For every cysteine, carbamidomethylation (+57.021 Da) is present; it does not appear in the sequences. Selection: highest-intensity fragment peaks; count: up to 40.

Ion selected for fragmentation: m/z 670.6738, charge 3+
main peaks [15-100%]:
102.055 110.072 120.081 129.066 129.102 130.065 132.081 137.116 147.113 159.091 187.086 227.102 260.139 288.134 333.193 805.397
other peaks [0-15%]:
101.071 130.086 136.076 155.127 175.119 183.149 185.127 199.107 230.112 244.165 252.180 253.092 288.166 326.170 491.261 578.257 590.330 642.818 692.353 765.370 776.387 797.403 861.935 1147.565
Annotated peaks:
- 147.11: y1 +K
- 333.19: y2 +W
- 491.26: y4 +SA
- 590.33: y5 +V
- 776.39: y7 +AD
- 1147.57: y10 +DQK
- 642.82: y11++ +H
- 692.35: y12++ +V
- 805.40: y14++ +PE
- 861.94: y15++ +I
- 288.13: b2 +TW
- 129.10: y1-H2O
- 130.09: y1-NH3
- 260.14: a2
- 199.11: int(PE-CO)
- 227.10: int(PE)
- 253.09: int(HD)
- 326.17: int(PEV)
- 578.26: int(PEVHD)
- 101.07: Imm-Q
- 102.06: Imm-E
- 110.07: Imm-H
- 159.09: Imm-W
Proposed peptide: TWIPEVHDQKADVSAWK
Match confidence: 0.99
Mods: none
Calculated monoisotopic mass: 2009.0007 Da
Precursor mass error: -0.5 ppm
Bonds covered: 10 of 16
Taxon: Homo sapiens
Neutral mass: 2009.000 Da
Residues the ladder does not order: T1-W2, P4-E5, D8-K10, A11-D12, S14-A15

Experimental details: Sample from Homo sapiens. The proteins were cleaved with trypsin. Measured on Q Exactive (HCD).